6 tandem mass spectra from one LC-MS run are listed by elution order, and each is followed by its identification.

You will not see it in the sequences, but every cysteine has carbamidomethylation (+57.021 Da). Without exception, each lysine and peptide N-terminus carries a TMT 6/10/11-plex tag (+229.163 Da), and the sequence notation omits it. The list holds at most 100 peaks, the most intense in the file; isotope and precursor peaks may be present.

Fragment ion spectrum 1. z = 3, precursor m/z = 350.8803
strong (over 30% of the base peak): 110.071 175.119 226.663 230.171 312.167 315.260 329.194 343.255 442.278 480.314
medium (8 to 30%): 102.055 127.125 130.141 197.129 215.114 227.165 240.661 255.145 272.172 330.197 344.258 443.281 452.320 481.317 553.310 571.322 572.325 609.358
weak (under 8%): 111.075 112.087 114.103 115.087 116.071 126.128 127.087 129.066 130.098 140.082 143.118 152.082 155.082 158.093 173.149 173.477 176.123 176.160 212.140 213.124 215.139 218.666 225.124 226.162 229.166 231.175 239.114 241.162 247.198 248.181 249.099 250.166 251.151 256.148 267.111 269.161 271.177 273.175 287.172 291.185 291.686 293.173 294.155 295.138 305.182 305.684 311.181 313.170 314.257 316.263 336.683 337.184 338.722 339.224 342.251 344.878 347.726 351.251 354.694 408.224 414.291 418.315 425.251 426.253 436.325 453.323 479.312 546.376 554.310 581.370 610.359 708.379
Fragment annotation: y1+ +R 175.119; y2+ +P 272.172; y3+ +G 329.194; y4+ +I 442.278; y5+ +E 571.322; y6+ +H 708.379; y6++ 354.694; b1+ +L 343.255; b2+ +H 480.314; b2++ 240.661; b3+ +E 609.358; b3++ 305.182; y1-NH3+ 158.093; y2-NH3+ 255.145; y3-H2O+ 311.181; y3-NH3+ 312.167; y4-NH3+ 425.251; y5-H2O+ 553.310; a1+ 315.260; a2+ 452.320; parent-H2O+++ 344.878; int(GP-CO) 127.087; int(GP) 155.082; int(HE-CO) 239.114; int(HE-H2O) 249.099; int(HE) 267.111; imm E 102.055; imm H 110.071; imm R-NH3 112.087; tag ion 230.171; tag reporter 126.128; tag reporter 127.125; tag reporter 130.141; imm H isotope 111.075; y1+ isotope 176.123; tag ion isotope 231.175; b2++ isotope 241.162; y2-NH3+ isotope 256.148; y2+ isotope 273.175; b3++ isotope 305.684; y3-NH3+ isotope 313.170; a1+ isotope 316.263; y3+ isotope 330.197; b1+ isotope 344.258; y4-NH3+ isotope 426.253; y4+ isotope 443.281; a2+ isotope 453.323; b2+ isotope 481.317; y5-H2O+ isotope 554.310; y5+ isotope 572.325; b3+ isotope 610.359
Candidate: LHEIGPR
Conf.: secure, 99%

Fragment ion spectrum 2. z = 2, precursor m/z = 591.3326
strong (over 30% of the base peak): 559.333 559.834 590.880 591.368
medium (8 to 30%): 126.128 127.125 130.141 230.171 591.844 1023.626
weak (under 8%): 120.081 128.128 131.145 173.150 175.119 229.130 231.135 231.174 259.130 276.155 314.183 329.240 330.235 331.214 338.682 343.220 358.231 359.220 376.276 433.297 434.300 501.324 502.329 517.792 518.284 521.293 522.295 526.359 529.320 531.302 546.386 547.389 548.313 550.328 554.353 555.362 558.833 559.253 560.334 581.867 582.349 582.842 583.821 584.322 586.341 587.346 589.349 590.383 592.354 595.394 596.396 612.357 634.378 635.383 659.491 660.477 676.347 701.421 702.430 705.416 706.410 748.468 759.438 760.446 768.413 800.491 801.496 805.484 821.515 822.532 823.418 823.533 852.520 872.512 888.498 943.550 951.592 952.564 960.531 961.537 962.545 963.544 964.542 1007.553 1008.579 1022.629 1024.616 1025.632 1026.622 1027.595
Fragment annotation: y1+ +R 175.119; b1+ +E 359.220; b3+ +GI 529.320; b4+ +M[Oxidation] 676.347; b5+ +F 823.418; b7+ +IA 1007.553; y2-NH3+ 229.130; y5-CH4SO+ 589.349; y6-CH4SO+ 702.430; b4-CH4SO+ 612.357; b6-CH4SO+ 872.512; b7-CH4SO+ 943.550; a1+ 331.214; a3+ 501.324; parent-CH4SO++ 559.333; imm F 120.081; tag ion 230.171; tag reporter 126.128; tag reporter 127.125; tag reporter 128.128; tag reporter 130.141; tag reporter 131.145; tag ion isotope 231.174; a3+ isotope 502.329; parent-CH4SO++ isotope 559.834; parent-CH4SO++ 2nd isotope 560.334
Candidate: EGIM[Oxidation]FIAR
Conf.: probable, 90%

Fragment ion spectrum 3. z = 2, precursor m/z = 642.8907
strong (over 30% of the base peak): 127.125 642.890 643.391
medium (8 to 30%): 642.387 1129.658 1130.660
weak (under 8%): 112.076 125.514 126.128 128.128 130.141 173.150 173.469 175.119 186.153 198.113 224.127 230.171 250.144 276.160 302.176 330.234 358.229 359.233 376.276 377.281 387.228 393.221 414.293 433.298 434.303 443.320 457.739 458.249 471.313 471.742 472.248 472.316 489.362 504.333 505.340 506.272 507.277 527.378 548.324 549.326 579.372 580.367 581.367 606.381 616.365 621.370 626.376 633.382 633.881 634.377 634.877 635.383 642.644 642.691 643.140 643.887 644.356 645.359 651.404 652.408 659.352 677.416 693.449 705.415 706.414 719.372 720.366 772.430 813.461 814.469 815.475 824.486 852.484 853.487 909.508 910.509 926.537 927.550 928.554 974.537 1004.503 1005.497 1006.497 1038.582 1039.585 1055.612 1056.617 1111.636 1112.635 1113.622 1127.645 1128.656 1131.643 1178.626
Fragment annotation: y1+ +K 376.276; y2+ +G 433.298; y3+ +F 580.367; y4+ +A 651.404; y5+ +Y 814.469; y6+ +L 927.550; b1+ +Q 358.229; b2+ +L 471.313; b3+ +Y 634.377; b4+ +A 705.415; b5+ +F 852.484; b6+ +G 909.508; b3-H2O+ 616.365; a1+ 330.234; a2+ 443.320; a3+ 606.381; a4+ 677.416; a5+ 824.486; parent++ 642.890; tag ion 230.171; tag reporter 126.128; tag reporter 127.125; tag reporter 128.128; tag reporter 130.141; b1+ isotope 359.233; y1+ isotope 377.281; y2+ isotope 434.303; b2+ isotope 472.316; y3+ isotope 581.367; b3+ isotope 635.383; parent++ isotope 643.391; parent++ 2nd isotope 643.887; y4+ isotope 652.408; b4+ isotope 706.414; y5+ isotope 815.475; b5+ isotope 853.487; b6+ isotope 910.509; y6+ isotope 928.554
Candidate: QLYAFGK
Conf.: secure, 99%

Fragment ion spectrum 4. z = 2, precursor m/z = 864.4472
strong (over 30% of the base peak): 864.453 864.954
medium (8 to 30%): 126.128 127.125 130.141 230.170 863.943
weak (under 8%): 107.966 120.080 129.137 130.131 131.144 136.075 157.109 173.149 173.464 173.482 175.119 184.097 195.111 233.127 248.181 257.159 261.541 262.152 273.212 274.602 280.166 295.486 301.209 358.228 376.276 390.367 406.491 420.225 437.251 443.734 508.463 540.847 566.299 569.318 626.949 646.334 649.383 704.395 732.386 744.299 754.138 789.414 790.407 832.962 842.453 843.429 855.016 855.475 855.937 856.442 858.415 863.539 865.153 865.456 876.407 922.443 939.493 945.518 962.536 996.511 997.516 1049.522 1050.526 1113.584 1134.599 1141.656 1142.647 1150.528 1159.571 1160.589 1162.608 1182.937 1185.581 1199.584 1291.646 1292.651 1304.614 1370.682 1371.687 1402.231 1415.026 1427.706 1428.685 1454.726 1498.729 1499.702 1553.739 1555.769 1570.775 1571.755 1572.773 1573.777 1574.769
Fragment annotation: y1+ +R 175.119; y3+ +YV 437.251; y4+ +E 566.299; y6+ +YI 842.453; y7+ +P 939.493; y8+ +G 996.511; y9+ +Y 1159.571; y11+ +PN 1370.682; y12+ +G 1427.706; b1+ +A 301.209; b2+ +G 358.228; b4+ +PN 569.318; b5+ +Y 732.386; b6+ +G 789.414; b8+ +PY 1049.522; b9+ +I 1162.608; b10+ +E 1291.646; b11+ +Y 1454.726; y1-H2O+ 157.109; y2-NH3+ 257.159; y3-NH3+ 420.225; a1+ 273.212; a5+ 704.395; parent-NH3++ 855.937; parent++ 864.453; imm Y 136.075; tag ion 230.170; tag reporter 126.128; tag reporter 127.125; tag reporter 129.137; tag reporter 130.131; tag reporter 130.141; tag reporter 131.144; parent-NH3++ isotope 856.442; parent++ isotope 864.954; parent++ 2nd isotope 865.456; y8+ isotope 997.516; b8+ isotope 1050.526; b10+ isotope 1292.651; y11+ isotope 1371.687
Candidate: AGPNYGPYIEYVR
Conf.: probable, 90%

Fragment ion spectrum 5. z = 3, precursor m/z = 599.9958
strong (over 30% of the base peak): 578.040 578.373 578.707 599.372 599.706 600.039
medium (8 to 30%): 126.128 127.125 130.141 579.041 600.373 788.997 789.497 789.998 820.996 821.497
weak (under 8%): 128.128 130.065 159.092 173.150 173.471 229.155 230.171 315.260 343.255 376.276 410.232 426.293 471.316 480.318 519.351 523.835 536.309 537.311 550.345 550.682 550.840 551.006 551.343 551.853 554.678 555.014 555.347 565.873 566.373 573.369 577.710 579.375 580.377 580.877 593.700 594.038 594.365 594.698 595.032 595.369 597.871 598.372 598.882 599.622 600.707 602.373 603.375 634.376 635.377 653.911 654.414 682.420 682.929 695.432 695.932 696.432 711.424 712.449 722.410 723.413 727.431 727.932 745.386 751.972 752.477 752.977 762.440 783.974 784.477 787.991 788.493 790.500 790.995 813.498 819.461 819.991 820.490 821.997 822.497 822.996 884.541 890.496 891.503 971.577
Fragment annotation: y1+ +K 376.276; y2+ +C 536.309; y3+ +V 635.377; y4+ +S 722.410; b3+ +ALG 471.316; b4+ +Y 634.376; b5+ +Q 762.440; b6+ +G 819.461; b7+ +A 890.496; imm W 159.092; tag ion 230.171; tag reporter 126.128; tag reporter 127.125; tag reporter 128.128; tag reporter 130.141; y2+ isotope 537.311; y4+ isotope 723.413; b7+ isotope 891.503
Candidate: ALGYQGAWSVCK
Conf.: probable, 90%

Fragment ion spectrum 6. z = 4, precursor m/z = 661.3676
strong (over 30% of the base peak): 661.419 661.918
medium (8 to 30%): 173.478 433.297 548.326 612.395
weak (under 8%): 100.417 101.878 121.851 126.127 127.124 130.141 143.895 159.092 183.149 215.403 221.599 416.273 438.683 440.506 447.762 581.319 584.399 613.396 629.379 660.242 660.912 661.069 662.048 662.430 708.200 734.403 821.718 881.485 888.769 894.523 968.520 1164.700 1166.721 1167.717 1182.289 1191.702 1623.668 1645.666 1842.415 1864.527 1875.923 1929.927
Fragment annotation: y2+ +GK 433.297; y3+ +D 548.326; y4+ +W 734.403; y5+ +F 881.485; y6+ +S 968.520; b2+ +SV 416.273; b4+ +PV 612.395; b8+ 894.523; b11+ +PSL 1191.702; a4+ 584.399; imm W 159.092; tag reporter 126.127; tag reporter 127.124; tag reporter 130.141; b4+ isotope 613.396
Candidate: SVPVPAGGPSLPILCSFWDGK
Conf.: probable, 90%

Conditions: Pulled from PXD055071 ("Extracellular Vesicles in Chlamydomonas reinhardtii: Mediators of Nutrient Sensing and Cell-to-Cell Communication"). The sample was prepared from Chlamydomonas reinhardtii. Experimental condition: material: extracellular vesicles from culture medium. The proteins underwent trypsin digestion. MS2 spectra: HCD, acquired on Orbitrap Fusion.